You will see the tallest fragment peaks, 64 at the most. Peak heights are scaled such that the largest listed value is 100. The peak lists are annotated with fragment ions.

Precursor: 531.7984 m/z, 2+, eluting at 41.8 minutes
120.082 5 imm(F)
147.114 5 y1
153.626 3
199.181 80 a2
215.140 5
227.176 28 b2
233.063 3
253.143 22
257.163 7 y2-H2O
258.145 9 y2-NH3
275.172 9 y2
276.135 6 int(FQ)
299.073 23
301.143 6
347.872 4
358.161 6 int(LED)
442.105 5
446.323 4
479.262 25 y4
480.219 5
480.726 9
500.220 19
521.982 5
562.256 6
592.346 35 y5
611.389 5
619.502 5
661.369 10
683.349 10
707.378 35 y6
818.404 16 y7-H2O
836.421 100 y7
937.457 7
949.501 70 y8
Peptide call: ILEDLGFQK 99%
Molecular formula: C49H79N11O15 | Monoisotopic mass: 1061.5757 Da | Precursor mass error: +6.1 ppm | Backbone bonds with an ion: 7 of 8 | Protein: Melanoregulin (MREG, Q8N565) | Position in protein: 111-119 | Neutral mass: 1061.582 Da

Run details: Taxon: Homo sapiens. The experiment used HCD for fragmentation.